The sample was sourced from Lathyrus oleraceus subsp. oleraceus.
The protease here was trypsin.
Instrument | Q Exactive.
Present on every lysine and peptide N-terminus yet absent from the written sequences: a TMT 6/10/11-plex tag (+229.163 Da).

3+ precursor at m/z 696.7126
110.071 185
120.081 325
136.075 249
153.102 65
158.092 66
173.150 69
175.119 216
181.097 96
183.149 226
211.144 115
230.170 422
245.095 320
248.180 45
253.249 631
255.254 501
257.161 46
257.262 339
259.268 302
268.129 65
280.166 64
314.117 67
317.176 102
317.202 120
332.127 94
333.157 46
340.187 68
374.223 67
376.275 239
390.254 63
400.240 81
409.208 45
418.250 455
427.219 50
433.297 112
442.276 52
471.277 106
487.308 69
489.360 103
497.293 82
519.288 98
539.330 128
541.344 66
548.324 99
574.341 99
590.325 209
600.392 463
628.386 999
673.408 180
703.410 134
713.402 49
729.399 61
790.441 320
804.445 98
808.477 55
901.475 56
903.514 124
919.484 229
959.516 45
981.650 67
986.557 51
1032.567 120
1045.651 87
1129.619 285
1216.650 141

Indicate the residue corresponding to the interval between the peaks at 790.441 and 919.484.
Measured gap 129.043 versus residue mass 129.043: a match to glutamate (E).

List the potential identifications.
STPLPM(+15.99)SPLESLASSAVR - 99%

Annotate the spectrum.
158.092 y1-17 | 175.119 y1 | 230.170 whole tag | 257.161 y2-17 | 314.117 PM(+15.99)S-18 internal | 317.202 b1 | 332.127 PM(+15.99)S internal | 340.187 PLE internal | 390.254 a2 | 400.240 b2-18 | 418.250 b2 | 427.219 SPLE internal | 487.308 a3 | 497.293 b3-18 | 519.288 y5 | 590.325 y6 | 600.392 a4 | 628.386 b4 | 703.410 y7 | 790.441 y8 | 808.477 b6-64 | 901.475 y9-18 | 919.484 y9 | 1032.567 y10 | 1129.619 y11 | 1216.650 y12

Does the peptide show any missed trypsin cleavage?
It has none.

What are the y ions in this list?
y1, y5, y6, y7, y8, y9, y10, y11 and y12.